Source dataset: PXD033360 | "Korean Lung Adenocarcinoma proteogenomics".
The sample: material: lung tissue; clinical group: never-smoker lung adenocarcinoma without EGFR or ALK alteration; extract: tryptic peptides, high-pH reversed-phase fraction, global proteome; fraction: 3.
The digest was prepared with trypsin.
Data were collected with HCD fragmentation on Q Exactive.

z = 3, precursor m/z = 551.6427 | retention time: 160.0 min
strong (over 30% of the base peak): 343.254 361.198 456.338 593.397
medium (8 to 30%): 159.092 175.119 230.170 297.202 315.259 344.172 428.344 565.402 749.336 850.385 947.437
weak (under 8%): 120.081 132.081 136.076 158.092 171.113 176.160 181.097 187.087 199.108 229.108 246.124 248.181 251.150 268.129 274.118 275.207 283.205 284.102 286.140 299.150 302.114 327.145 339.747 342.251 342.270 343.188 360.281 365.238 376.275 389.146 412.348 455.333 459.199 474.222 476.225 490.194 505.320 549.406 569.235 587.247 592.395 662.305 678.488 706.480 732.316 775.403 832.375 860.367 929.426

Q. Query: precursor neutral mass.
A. The value is 1651.906 Da, the product of (m/z − 1.00728) and 3.

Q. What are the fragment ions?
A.
* 175.119 = y1
* 361.198 = y2
* 476.225 = y3
* 662.305 = y4
* 749.336 = y5
* 850.385 = y6
* 947.437 = y7
* 474.222 = y7^2
* 343.254 = b1
* 456.338 = b2
* 593.397 = b3
* 297.202 = b3^2
* 706.480 = b4
* 158.092 = y1-17
* 343.188 = y2-18
* 344.172 = y2-17
* 459.199 = y3-17
* 732.316 = y5-17
* 832.375 = y6-18
* 929.426 = y7-18
* 315.259 = a1
* 428.344 = a2
* 565.402 = a3
* 678.488 = a4
* 171.113 = internal PT-28
* 181.097 = internal PT-18
* 199.108 = internal PT
* 246.124 = internal SW-28
* 251.150 = internal LH
* 268.129 = internal PTS-18
* 274.118 = internal SW
* 286.140 = internal PTS
* 302.114 = internal WD
* 389.146 = internal SWD
* 490.194 = internal TSWD
* 587.247 = internal PTSWD
* 159.092 = W immonium
* 230.170 = cleaved tag

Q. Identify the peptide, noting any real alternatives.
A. (+229.16)-ILHLPTSWDWR
Probability: 99%

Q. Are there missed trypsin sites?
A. None were missed.

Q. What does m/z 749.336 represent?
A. The m/z 749.336 peak is y5, meaning the last 5 residues (SWDWR), charge 1+.